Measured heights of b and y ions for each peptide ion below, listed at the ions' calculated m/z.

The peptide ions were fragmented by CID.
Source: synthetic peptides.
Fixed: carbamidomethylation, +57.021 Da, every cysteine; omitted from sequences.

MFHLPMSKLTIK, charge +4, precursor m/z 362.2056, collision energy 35
147.113;0.073 y1 / 181.126;0.006 y3²⁺ / 201.479;0.023 y5³⁺ / 208.591;0.016 b3²⁺
237.668;0.092 y4²⁺ / 260.197;0.027 y2 / 265.133;0.174 b4²⁺ / 274.170;0.005 y7³⁺
279.116;0.027 b2 / 301.715;0.036 y5²⁺ / 313.660;0.048 b5²⁺ / 324.831;0.028 b8³⁺
344.216;0.304 y9³⁺ / 345.231;0.149 y6²⁺ / 362.526;0.002 b9³⁺ / 379.180;0.014 b6²⁺
396.209;0.009 b10³⁺ / 410.752;0.090 y7²⁺ / 416.175;0.471 b3 / 433.903;0.216 b11³⁺
438.925;0.063 y11³⁺ / 459.278;1.000 y8²⁺ / 474.329;0.055 y4 / 486.743;0.063 b8²⁺
515.820;0.172 y9²⁺ / 529.259;0.109 b4 / 543.285;0.007 b9²⁺ / 584.350;0.053 y10²⁺
593.809;0.039 b10²⁺ / 602.424;0.006 y5 / 626.312;0.028 b5 / 650.351;0.001 b11²⁺
657.884;0.001 y11²⁺ / 689.456;0.048 y6 / 757.352;0.007 b6 / 820.496;0.008 y7
844.384;0.012 b7 / 917.549;0.001 y8

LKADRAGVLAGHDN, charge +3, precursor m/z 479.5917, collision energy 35
157.115;0.003 b3²⁺ / 242.186;0.094 b2 / 248.088;0.014 y2 / 257.106;0.003 y5²⁺
292.679;0.007 b5²⁺ / 313.648;0.035 y6²⁺ / 328.198;0.006 b6²⁺ / 356.709;0.012 b7²⁺
363.182;0.004 y7²⁺ / 385.147;0.021 y3 / 406.243;0.091 b8²⁺ / 427.212;0.005 y9²⁺
428.250;0.012 b4 / 442.168;0.349 y4 / 462.785;0.099 b9²⁺ / 498.303;0.052 b10²⁺
505.262;0.063 y10²⁺ / 513.205;0.089 y5 / 526.814;0.018 b11²⁺ / 562.776;0.058 y11²⁺
584.352;0.004 b5 / 595.344;0.067 b12²⁺ / 598.294;1.000 y12²⁺ / 626.289;0.061 y6
652.857;0.057 b13²⁺ / 655.389;0.015 b6 / 662.342;0.091 y13²⁺ / 712.410;0.007 b7
725.358;0.005 y7 / 782.379;0.005 y8 / 811.478;0.048 b8 / 853.416;0.004 y9
924.562;0.003 b9 / 995.600;0.001 b10 / 1009.517;0.001 y10 / 1052.621;0.004 b11
1124.544;0.001 y11

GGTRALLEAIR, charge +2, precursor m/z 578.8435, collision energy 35
175.119;0.236 y1 / 216.098;0.032 b3 / 222.122;0.002 b5²⁺ / 288.203;0.058 y2
301.187;0.009 y5²⁺ / 335.206;0.017 b7²⁺ / 359.240;0.741 y3 / 372.199;0.165 b4
393.248;0.021 y7²⁺ / 399.727;0.023 b8²⁺ / 435.246;0.075 b9²⁺ / 443.236;0.061 b5
471.298;0.111 y8²⁺ / 488.283;0.254 y4 / 491.788;0.033 b10²⁺ / 521.822;0.129 y9²⁺
550.333;0.104 y10²⁺ / 556.320;0.346 b6 / 601.367;0.356 y5 / 669.404;0.180 b7
714.451;0.497 y6 / 785.488;0.657 y7 / 798.447;1.000 b8 / 869.484;0.559 b9
941.589;0.015 y8 / 982.568;0.667 b10 / 1042.637;0.002 y9 / 1099.658;0.001 y10

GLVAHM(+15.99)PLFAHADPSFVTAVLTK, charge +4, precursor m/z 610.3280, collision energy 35
248.160;0.024 y2 / 266.179;0.005 y5²⁺ / 270.181;0.006 b3 / 313.160;0.003 b6²⁺
316.703;0.065 y6²⁺ / 341.218;0.004 b4 / 361.245;0.030 y3 / 361.686;0.030 b7²⁺
366.237;0.088 y7²⁺ / 418.228;0.018 b8²⁺ / 439.771;0.057 y8²⁺ / 460.313;0.135 y4
462.586;0.008 y13³⁺ / 478.277;0.009 b5 / 483.287;0.001 y9²⁺ / 486.265;0.014 y14³⁺
491.763;0.004 b9²⁺ / 491.915;0.004 b14³⁺ / 531.350;0.200 y5 / 535.287;0.007 y15³⁺
569.949;0.006 b16³⁺ / 572.982;0.017 y16³⁺ / 595.811;0.019 b11²⁺ / 602.971;0.045 b17³⁺
625.313;0.005 b6 / 632.398;0.536 y6 / 636.654;0.195 b18³⁺ / 654.345;0.228 y18³⁺
660.333;0.045 b19³⁺ / 688.843;0.058 b13²⁺ / 693.356;0.098 b20³⁺ / 693.375;0.098 y13²⁺
700.031;0.004 y19³⁺ / 723.710;0.044 y20³⁺ / 728.893;0.003 y14²⁺ / 731.050;0.004 b21³⁺
731.466;0.185 y7 / 756.733;0.106 y21³⁺ / 764.733;0.066 b22³⁺ / 780.885;0.283 b15²⁺
794.428;0.005 y22³⁺ / 802.428;0.024 y15²⁺ / 835.449;0.001 b8 / 854.419;1.000 b16²⁺
858.970;0.004 y16²⁺ / 878.535;0.030 y8 / 903.953;0.236 b17²⁺ / 954.477;0.006 b18²⁺
965.567;0.002 y9 / 981.014;0.003 y18²⁺ / 982.518;0.002 b9 / 989.996;0.011 b19²⁺
1049.543;0.003 y19²⁺ / 1053.555;0.002 b10 / 1085.062;0.001 y20²⁺ / 1146.596;0.001 b22²⁺
1376.678;0.003 b13

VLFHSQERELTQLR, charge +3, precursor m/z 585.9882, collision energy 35
175.119;0.007 y1 / 213.160;0.031 b2 / 249.147;0.001 b4²⁺ / 259.158;0.003 y4²⁺
288.203;0.003 y2 / 360.228;0.009 b3 / 380.222;0.002 y6²⁺ / 416.262;0.005 y3
421.214;0.008 b7²⁺ / 458.272;0.039 y7²⁺ / 497.287;0.027 b4 / 499.264;0.016 b8²⁺
517.309;0.022 y4 / 522.793;0.022 y8²⁺ / 563.786;0.037 b9²⁺ / 586.823;0.001 y9²⁺
620.328;0.015 b10²⁺ / 630.339;0.265 y10²⁺ / 630.393;0.265 y5 / 698.868;0.292 y11²⁺
712.378;0.008 b6 / 734.881;0.014 b12²⁺ / 759.436;0.014 y6 / 772.402;1.000 y12²⁺
791.423;0.010 b13²⁺ / 828.944;0.060 y13²⁺ / 841.420;0.014 b7 / 915.537;0.003 y7
997.521;0.004 b8 / 1044.580;0.001 y8 / 1126.564;0.001 b9 / 1172.638;0.001 y9
1239.648;0.001 b10 / 1259.670;0.001 y10 / 1340.696;0.001 b11

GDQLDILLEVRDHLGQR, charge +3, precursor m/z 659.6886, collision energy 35
237.145;0.001 y4²⁺ / 301.114;0.067 b3 / 303.178;0.004 y2 / 305.675;0.014 y5²⁺
360.199;0.013 y3 / 363.188;0.001 y6²⁺ / 414.198;0.035 b4 / 441.239;0.039 y7²⁺
473.283;0.023 y4 / 490.773;0.115 y8²⁺ / 529.225;0.038 b5 / 555.294;0.101 y9²⁺
610.342;0.051 y5 / 611.836;0.194 y10²⁺ / 626.848;0.011 b11²⁺ / 642.309;0.083 b6
668.378;0.170 y11²⁺ / 724.920;0.165 y12²⁺ / 725.369;0.191 y6 / 752.891;0.016 b13²⁺
755.393;0.034 b7 / 782.434;1.000 y13²⁺ / 809.433;0.028 b14²⁺ / 837.944;0.004 b15²⁺
838.976;0.631 y14²⁺ / 868.477;0.028 b8 / 881.470;0.005 y7 / 903.005;0.132 y15²⁺
960.518;0.002 y16²⁺ / 980.538;0.004 y8 / 997.520;0.013 b9 / 1096.589;0.004 b10
1109.581;0.001 y9 / 1222.665;0.001 y10 / 1252.690;0.001 b11 / 1367.717;0.003 b12

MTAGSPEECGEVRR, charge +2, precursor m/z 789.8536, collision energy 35
233.095;0.107 b2 / 331.220;0.063 y2 / 361.154;0.097 b4 / 430.288;0.799 y3
448.186;0.127 b5 / 453.217;0.366 y7²⁺ / 517.738;0.061 y8²⁺ / 545.239;0.124 b6
566.264;0.690 y9²⁺ / 609.780;0.169 y10²⁺ / 616.353;0.185 y5 / 638.291;0.451 y11²⁺
673.810;1.000 y12²⁺ / 674.281;1.000 b7 / 724.333;0.501 y13²⁺ / 776.383;0.899 y6
803.324;0.065 b8 / 905.426;0.599 y7 / 1020.376;0.028 b10 / 1034.468;0.056 y8
1131.521;0.464 y9 / 1149.419;0.073 b11 / 1218.553;0.023 y10 / 1248.487;0.109 b12
1275.575;0.022 y11 / 1346.612;0.050 y12 / 1404.588;0.772 b13 / 1447.659;0.029 y13

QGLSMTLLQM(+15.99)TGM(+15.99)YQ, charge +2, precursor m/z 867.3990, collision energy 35
299.171;0.019 b3 / 310.140;0.063 y2 / 386.203;0.026 b4 / 457.175;0.012 y3
514.197;0.046 y4 / 517.244;0.053 b5 / 615.244;0.120 y5 / 618.292;0.039 b6
731.376;0.299 b7 / 762.280;0.340 y6 / 844.460;1.000 b8 / 890.338;0.441 y7
972.518;0.170 b9 / 1003.422;0.323 y8 / 1116.506;0.105 y9 / 1119.554;0.108 b10
1217.554;0.138 y10 / 1220.601;0.080 b11 / 1277.623;0.032 b12 / 1348.595;0.025 y11
1424.658;0.085 b13 / 1435.627;0.031 y12 / 1587.722;0.066 b14 / 1605.732;0.003 y14

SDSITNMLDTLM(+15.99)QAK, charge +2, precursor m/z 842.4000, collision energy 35
290.098;0.028 b3 / 346.208;0.078 y3 / 403.182;0.024 b4 / 468.247;0.036 y8²⁺
493.244;0.323 y4 / 504.230;0.072 b5 / 533.767;0.002 y9²⁺ / 590.789;0.010 y10²⁺
606.328;0.171 y5 / 618.273;0.053 b6 / 641.312;0.052 y11²⁺ / 697.855;0.066 y12²⁺
707.376;0.391 y6 / 741.371;0.082 y13²⁺ / 749.313;0.298 b7 / 822.403;1.000 y7
862.398;0.137 b8 / 935.487;0.871 y8 / 977.424;0.179 b9 / 1066.527;0.324 y9
1078.472;0.079 b10 / 1180.570;0.418 y10 / 1191.556;0.143 b11 / 1281.618;0.493 y11
1338.592;0.129 b12 / 1394.702;0.019 y12 / 1466.650;0.067 b13 / 1481.734;0.003 y13
1537.687;0.162 b14